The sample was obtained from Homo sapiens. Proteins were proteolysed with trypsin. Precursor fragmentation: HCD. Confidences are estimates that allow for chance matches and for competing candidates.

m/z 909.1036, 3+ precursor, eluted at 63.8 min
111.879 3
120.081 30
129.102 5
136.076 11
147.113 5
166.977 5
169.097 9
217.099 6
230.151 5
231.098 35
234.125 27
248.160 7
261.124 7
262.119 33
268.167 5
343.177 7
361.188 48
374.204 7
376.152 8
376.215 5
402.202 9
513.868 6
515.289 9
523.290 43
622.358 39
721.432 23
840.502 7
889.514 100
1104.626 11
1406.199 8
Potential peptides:
- [Carbamyl]-NFVVDYYETSSLC[Carbamidomethyl]SQPAVVFQTK, probability 0.90
Modified residues: carbamylation on the N-terminus and carbamidomethylation on C13 | Chemical formula: C122H181N29O40S | Mass error: +5.4 ppm | Stretches of unproven order: N1-C13, S14-Q15, P16-A17
Identified fragments: y1+ (147.11), y2+ (248.16), y3+ (376.22), y4+ (523.29), y5+ (622.36), y6+ (721.43), y8+ (889.51), y10+ (1104.63), y1-H2O+ (129.10), y2-H2O+ (230.15), PA internal (169.10), ET internal (231.10), PAV internal (268.17), immonium F (120.08), immonium Y (136.08)